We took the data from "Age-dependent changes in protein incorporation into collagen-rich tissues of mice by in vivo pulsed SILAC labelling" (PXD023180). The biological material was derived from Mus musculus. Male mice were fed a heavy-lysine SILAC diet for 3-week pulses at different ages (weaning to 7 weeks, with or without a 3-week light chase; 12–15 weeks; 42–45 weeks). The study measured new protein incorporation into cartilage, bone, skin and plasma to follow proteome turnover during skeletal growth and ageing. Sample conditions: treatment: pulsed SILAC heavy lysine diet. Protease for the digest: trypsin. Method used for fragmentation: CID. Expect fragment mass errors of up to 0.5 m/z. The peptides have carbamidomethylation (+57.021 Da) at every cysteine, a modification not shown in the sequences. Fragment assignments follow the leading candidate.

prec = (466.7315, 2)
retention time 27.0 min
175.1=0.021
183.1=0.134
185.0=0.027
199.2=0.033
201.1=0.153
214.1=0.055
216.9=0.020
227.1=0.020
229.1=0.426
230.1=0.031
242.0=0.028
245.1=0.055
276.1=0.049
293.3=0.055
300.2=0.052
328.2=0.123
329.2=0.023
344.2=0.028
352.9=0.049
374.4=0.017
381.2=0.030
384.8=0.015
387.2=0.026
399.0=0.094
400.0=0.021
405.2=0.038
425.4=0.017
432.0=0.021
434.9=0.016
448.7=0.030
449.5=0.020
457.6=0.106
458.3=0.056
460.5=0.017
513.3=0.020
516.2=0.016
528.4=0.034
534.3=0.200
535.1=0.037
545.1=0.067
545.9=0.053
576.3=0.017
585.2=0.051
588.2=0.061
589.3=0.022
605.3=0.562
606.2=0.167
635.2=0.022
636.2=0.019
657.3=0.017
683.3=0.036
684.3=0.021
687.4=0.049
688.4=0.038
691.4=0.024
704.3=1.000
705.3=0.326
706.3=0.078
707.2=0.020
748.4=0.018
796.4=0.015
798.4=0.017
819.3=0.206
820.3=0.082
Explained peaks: y2 at 276.1 | y3 at 405.2 | y4 at 534.3 | y5 at 605.3 | y6 at 704.3 | y7 at 819.3 | b2 at 229.1 | b3 at 328.2 | b5 at 528.4 | b6 at 657.3 | y3-H2O at 387.2 | y5-NH3 at 588.2 | y6-NH3 at 687.4 | b4-H2O at 381.2 | a2 at 201.1 | a3 at 300.2 | p-H2O(2+) at 457.6 | y4 13C at 535.1 | y5-NH3 13C at 589.3 | y5 13C at 606.2 | y6 13C at 705.3 | y7 13C at 820.3
Proposed peptide: IDVAEEEK, probability 0.99
PTMs: none
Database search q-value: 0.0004
From protein: Troponin I, fast skeletal muscle (Tnni2, P13412)
Location: 72-79